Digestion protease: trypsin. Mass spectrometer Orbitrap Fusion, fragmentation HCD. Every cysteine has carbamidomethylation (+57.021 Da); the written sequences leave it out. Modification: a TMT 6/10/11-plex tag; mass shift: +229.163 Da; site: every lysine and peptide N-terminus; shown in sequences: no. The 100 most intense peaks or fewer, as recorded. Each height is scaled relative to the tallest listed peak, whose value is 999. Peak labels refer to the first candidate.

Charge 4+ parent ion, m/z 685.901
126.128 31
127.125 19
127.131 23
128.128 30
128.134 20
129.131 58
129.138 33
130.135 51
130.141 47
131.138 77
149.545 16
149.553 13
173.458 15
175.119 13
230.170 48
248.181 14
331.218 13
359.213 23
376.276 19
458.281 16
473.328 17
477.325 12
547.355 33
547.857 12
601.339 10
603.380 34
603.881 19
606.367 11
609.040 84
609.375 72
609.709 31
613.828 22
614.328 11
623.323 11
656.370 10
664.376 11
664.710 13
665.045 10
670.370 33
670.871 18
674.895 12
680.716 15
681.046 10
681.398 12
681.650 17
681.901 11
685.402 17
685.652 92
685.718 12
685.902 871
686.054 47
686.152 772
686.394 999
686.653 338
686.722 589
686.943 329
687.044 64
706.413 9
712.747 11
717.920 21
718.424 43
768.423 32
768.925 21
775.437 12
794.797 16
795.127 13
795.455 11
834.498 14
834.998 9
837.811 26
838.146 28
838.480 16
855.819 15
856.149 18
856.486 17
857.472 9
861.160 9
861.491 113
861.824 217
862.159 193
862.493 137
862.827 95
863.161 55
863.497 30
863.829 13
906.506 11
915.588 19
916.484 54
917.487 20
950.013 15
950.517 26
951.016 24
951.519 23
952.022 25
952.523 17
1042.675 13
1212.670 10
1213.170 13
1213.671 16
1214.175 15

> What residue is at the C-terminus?
Lysine, written K.

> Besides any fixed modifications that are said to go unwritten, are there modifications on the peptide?
Modifications to report: none.

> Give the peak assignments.
y1	376.276
y2	477.325
y3	606.367
y6++	603.380
y9+++	609.040
y14+++	794.797
b1	359.213
b3	601.339
b6	916.484
b9++	768.423
a1	331.218
precursor-H2O++++	681.398
precursor-NH3++++	681.650
precursor++++	685.902
intact tag	230.170
reporter ion	126.128
reporter ion	127.125
reporter ion	127.131
reporter ion	128.128
reporter ion	128.134
reporter ion	129.131
reporter ion	129.138
reporter ion	130.135
reporter ion	130.141
reporter ion	131.138
y6++ iso1	603.881
y9+++ iso1	609.375
y9+++ iso2	609.709
precursor-NH3++++ iso1	681.901
precursor++++ iso1	686.152
b9++ iso1	768.925
y14+++ iso1	795.127
y14+++ iso2	795.455
b6 iso1	917.487

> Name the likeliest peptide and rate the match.
1. ELETVDFKDKLEETK, probability 99%

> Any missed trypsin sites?
Cleavage did not occur after K8 and K10; the total is 2.

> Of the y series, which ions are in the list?
y1, y2, y3, y6, y9 and y14.

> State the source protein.
Serpin B5 (SERPINB5, P36952), residues 115 to 129.

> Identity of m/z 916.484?
Assignment for m/z 916.484: b6, i.e. the first 6 residues (ELETVD), charge 1+.